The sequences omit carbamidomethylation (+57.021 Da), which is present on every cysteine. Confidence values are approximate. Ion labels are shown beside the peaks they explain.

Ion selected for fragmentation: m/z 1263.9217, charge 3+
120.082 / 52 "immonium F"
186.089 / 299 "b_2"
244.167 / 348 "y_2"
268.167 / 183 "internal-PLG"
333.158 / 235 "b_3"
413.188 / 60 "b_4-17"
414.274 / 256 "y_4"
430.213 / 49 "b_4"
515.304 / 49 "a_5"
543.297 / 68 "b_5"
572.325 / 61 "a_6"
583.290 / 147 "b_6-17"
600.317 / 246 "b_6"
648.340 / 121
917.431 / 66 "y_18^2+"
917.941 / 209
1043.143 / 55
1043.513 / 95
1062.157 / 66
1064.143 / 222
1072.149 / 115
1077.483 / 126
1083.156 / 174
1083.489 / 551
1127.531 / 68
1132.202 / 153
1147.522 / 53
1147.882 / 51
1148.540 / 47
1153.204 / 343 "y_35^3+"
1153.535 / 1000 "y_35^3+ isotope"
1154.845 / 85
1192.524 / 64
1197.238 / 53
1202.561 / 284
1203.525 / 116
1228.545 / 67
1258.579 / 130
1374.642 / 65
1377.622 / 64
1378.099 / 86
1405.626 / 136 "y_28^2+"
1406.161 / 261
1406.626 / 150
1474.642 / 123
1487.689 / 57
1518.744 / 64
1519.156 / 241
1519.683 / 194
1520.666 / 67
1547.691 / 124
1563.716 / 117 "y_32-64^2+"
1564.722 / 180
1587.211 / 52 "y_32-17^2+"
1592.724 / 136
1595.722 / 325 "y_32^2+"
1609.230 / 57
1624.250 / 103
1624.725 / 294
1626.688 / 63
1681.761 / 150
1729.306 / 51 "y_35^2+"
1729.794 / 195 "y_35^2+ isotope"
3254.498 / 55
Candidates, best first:
1. ANFPLGPGPEGPMAAMSAMEPHHVNGSLGSGDM(ox)DGLPK [0.45]
2. something else [0.55]
Neutral mass: 3788.743 Da

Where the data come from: The sample under study is from Homo sapiens. Digestion of the proteins employed trypsin. Ions fragmented via HCD.